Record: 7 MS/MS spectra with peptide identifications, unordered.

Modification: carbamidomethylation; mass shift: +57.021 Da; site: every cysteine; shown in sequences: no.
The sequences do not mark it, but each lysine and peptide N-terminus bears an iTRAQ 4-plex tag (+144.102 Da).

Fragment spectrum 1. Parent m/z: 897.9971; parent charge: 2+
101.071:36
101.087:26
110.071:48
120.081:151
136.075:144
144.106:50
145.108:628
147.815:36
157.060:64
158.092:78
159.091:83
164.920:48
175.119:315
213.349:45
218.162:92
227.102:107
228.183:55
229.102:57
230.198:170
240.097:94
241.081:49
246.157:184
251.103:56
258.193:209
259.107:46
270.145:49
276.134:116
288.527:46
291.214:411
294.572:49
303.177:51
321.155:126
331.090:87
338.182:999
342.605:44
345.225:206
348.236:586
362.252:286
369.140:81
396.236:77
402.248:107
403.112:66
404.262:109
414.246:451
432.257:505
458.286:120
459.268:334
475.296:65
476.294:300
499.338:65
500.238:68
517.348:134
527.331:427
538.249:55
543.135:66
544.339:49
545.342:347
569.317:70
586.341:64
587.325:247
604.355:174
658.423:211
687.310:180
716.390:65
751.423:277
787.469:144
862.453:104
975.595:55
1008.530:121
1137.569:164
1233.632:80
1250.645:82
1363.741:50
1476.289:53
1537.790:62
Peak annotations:
immonium Q	101.071
immonium F	120.081
intact tag	145.108
a1	230.198
b1	258.193
int QF	276.134
y1	291.214
b2	345.225
y2	348.236
a3	404.262
b3-H2O	414.246
b3	432.257
y3-H2O	458.286
y3-NH3	459.268
y3	476.294
int LEEQ	500.238
a4	517.348
b4-H2O	527.331
b4	545.342
y4-H2O	586.341
y4-NH3	587.325
y4	604.355
b5	658.423
y5	751.423
b6	787.469
y6-NH3	862.453
y7	1008.530
y8	1137.569
y9-NH3	1233.632
y9	1250.645
y10	1363.741
y12	1537.790
Putative IDs:
* ISSLLEEQFQQGK (99%)
Theoretical neutral mass: 1793.9767 Da

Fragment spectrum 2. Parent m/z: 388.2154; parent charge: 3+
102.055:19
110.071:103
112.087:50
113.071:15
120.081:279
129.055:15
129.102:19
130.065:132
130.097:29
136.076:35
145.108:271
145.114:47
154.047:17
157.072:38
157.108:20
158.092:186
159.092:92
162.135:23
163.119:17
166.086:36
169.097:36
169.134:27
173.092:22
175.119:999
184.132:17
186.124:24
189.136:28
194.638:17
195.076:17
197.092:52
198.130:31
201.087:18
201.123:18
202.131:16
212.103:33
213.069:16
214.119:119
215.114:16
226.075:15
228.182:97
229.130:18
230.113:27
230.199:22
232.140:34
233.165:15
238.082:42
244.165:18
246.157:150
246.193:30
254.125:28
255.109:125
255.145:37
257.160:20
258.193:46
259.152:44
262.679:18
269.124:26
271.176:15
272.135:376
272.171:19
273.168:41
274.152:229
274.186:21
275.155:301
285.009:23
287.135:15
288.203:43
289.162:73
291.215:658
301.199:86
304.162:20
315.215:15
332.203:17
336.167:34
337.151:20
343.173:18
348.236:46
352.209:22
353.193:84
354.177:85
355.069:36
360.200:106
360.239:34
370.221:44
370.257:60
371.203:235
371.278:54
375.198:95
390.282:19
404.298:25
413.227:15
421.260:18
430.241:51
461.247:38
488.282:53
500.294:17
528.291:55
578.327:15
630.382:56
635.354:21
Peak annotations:
immonium E	102.055
immonium R-NH3	112.087
immonium F	120.081
intact tag	145.108
y1-H2O	157.108
y1-NH3	158.092
y1	175.119
b1	259.152
y2-NH3	287.135
y2	304.162
a2	332.203
b2-NH3	343.173
b2	360.200
y3	375.198
y4	488.282
a4	500.294
b4	528.291
y5	635.354
Putative IDs:
* NTPAFLAER (99%)
Theoretical neutral mass: 1161.6264 Da

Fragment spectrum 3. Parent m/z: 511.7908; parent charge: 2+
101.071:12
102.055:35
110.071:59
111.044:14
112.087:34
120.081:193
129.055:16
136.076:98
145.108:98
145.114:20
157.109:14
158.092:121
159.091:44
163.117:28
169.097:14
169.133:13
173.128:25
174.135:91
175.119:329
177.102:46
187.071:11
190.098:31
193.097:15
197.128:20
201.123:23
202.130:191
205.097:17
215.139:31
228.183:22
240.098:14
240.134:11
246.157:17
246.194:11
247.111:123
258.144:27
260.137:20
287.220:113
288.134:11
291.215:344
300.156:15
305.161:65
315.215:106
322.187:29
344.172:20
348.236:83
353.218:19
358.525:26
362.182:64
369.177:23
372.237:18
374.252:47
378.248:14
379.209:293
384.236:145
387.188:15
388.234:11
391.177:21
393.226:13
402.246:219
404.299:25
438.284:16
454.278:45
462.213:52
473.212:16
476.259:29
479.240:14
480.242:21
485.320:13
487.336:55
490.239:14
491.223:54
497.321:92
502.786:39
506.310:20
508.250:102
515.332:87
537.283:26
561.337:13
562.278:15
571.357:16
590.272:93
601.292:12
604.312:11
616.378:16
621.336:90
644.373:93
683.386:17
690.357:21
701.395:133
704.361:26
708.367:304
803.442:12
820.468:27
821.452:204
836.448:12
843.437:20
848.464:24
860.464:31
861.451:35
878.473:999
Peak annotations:
immonium E	102.055
immonium R-NH3	112.087
immonium F	120.081
intact tag	145.108
y1-H2O	157.109
y1-NH3	158.092
int LS-CO	173.128
a1	174.135
y1	175.119
int GF-CO	177.102
int EG	187.071
int LS	201.123
b1	202.130
int GF	205.097
a2	287.220
int IEG	300.156
y2-NH3	305.161
b2	315.215
y2	322.187
y3-NH3	362.182
a3	374.252
y3	379.209
b3-H2O	384.236
int SIEG	387.188
b3	402.246
a4	487.336
y4-H2O	490.239
y4-NH3	491.223
b4-H2O	497.321
p-H2O²⁺	502.786
y4	508.250
b4	515.332
y5-NH3	604.312
a5	616.378
y5	621.336
b5	644.373
b6-H2O	683.386
y6-H2O	690.357
b6	701.395
y6	708.367
y7-H2O	803.442
a7	820.468
y7	821.452
b7	848.464
Putative IDs:
* GLSIEGFR (99%)
Theoretical neutral mass: 1021.5678 Da

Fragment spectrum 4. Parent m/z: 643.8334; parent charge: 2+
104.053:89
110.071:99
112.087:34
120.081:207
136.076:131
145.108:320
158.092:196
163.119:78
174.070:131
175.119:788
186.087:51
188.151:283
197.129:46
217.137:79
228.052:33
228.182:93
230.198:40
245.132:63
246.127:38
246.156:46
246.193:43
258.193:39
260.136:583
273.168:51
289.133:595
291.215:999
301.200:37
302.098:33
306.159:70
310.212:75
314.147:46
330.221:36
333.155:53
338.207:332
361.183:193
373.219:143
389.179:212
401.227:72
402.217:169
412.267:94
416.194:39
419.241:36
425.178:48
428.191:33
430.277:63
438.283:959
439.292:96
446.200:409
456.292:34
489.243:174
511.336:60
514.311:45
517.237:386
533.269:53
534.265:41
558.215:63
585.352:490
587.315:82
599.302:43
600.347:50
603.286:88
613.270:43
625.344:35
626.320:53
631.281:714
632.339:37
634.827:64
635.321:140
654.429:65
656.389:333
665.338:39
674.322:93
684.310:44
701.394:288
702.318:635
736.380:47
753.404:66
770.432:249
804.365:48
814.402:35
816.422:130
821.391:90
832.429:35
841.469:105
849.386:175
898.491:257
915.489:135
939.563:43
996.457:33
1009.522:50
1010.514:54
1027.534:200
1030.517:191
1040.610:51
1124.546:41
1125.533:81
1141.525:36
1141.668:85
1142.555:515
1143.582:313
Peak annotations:
immonium F	120.081
intact tag	145.108
int AN-CO	158.092
int AN	186.087
b1	260.136
y1	291.215
int GANA	314.147
int NAF	333.155
a2	361.183
b2	389.179
b3-H2O	428.191
y2	438.283
b3	446.200
a4	489.243
b4	517.237
y3	585.352
a5	603.286
b5-H2O	613.270
b5	631.281
p-H2O²⁺	634.827
p-NH3²⁺	635.321
y4	656.389
a6	674.322
b6-H2O	684.310
b6	702.318
y5-NH3	753.404
y5	770.432
a7	821.391
y6	841.469
b7	849.386
y7	898.491
b8	996.457
y8-H2O	1009.522
y8-NH3	1010.514
y8	1027.534
Putative IDs:
* DEGANAFFK (99%)
Theoretical neutral mass: 1285.6546 Da

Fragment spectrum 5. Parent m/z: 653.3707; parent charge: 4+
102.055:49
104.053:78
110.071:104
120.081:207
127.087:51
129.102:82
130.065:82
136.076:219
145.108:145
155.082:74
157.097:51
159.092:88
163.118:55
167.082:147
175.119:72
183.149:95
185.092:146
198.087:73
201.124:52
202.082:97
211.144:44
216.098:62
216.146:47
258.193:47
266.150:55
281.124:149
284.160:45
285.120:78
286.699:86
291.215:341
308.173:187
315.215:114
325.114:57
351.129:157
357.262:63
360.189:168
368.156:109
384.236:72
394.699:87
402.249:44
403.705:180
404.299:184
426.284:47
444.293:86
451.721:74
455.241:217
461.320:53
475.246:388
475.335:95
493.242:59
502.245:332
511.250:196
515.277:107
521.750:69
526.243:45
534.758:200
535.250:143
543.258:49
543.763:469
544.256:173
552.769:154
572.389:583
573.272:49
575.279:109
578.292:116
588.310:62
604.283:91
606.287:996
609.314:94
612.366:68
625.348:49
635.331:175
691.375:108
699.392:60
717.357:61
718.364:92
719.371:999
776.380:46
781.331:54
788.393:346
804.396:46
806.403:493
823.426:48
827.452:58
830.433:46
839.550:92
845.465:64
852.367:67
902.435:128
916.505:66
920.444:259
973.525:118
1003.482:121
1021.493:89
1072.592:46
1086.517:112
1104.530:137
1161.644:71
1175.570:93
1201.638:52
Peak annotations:
immonium E	102.055
immonium M	104.053
intact tag	145.108
immonium W	159.092
b1	258.193
y4²⁺	286.699
y1	291.215
b2	357.262
y2	404.299
b3-H2O	426.284
b3	444.293
y3	475.335
y4	572.389
b4-H2O	612.366
b5-H2O	699.392
b6-H2O	827.452
y7	839.550
b6	845.465
b7	916.505
b8	973.525
b9	1072.592
b10	1201.638
Putative IDs:
* IVSWSQAGVEPSVMGVGPIPAIK (99%)
Theoretical neutral mass: 2609.4495 Da

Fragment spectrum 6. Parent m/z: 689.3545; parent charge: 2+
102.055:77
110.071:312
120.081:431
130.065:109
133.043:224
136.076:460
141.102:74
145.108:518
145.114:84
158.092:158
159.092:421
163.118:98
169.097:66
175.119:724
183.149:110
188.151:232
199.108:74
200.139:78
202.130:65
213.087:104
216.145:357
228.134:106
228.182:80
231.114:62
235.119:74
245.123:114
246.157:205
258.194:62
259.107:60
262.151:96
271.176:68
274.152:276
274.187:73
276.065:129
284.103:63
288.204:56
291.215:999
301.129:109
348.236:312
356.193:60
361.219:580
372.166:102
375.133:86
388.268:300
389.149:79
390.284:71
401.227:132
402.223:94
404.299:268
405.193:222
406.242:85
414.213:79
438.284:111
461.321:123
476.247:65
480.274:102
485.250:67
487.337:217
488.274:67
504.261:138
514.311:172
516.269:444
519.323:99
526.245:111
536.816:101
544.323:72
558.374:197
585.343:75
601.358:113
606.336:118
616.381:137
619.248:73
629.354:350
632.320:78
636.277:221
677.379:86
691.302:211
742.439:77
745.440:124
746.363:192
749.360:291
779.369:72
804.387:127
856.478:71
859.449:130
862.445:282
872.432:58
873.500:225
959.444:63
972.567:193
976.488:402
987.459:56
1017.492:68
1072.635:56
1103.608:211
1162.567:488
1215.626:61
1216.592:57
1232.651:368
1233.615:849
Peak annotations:
immonium C(cam)	133.043
intact tag	145.108
y1-NH3	158.092
immonium W	159.092
y1	175.119
a1	188.151
b1	216.145
y2-NH3	245.123
y2	262.151
y3	361.219
int CDV	375.133
int ICD	389.149
b2	402.223
int WNL	414.213
y4	476.247
a3	488.274
b3	516.269
a4	601.358
y5-NH3	619.248
b4	629.354
y5	636.277
b5	742.439
y6	749.360
y7	862.445
y8	976.488
b7	1017.492
y9	1162.567
Putative IDs:
* AWNLICDVSR (99%)
Theoretical neutral mass: 1376.6993 Da

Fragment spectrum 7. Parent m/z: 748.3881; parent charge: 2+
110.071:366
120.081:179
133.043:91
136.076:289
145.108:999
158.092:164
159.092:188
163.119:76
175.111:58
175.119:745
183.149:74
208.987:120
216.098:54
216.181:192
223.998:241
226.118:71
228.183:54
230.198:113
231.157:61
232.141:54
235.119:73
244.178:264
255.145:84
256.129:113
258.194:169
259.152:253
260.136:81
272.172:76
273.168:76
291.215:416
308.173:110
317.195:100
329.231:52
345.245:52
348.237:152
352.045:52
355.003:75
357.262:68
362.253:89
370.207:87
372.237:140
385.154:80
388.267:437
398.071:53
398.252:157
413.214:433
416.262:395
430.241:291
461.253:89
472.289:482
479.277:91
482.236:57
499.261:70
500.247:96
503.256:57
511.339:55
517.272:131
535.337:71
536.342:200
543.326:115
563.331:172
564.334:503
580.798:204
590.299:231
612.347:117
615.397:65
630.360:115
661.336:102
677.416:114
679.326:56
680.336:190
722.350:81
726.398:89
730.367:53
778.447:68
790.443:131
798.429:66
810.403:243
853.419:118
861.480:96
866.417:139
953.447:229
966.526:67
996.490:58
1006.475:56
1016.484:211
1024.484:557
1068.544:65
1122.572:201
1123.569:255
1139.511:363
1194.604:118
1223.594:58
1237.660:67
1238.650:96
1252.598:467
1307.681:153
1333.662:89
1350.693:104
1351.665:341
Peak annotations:
immonium Y	136.076
intact tag	145.108
y1-NH3	158.092
immonium W	159.092
y1	175.119
a1	216.181
b1	244.178
int PGT	256.129
b2	357.262
y4-NH3	413.214
y4	430.241
b3	472.289
y5-H2O	499.261
y5-NH3	500.247
y5	517.272
b4	543.326
b5-H2O	612.347
b5	630.360
y6	680.336
b6-H2O	798.429
y7	866.417
y8	953.447
y9-H2O	1006.475
y9	1024.484
y10	1139.511
y11	1252.598
Putative IDs:
* VLDASWYSPGTR (99%)
Theoretical neutral mass: 1494.7589 Da

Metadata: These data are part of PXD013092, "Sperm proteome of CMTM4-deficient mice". The sample analysed here came from Mus musculus. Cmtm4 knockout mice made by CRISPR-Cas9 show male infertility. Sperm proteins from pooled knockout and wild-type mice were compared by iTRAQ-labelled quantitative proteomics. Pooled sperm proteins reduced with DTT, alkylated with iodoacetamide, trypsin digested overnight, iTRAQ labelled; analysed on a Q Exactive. Conditions of this sample: material: sperm; itraq mix: Cmtm4 knockout and wild type. Proteolytic enzyme: trypsin. Measurements were performed with Q Exactive as the instrument.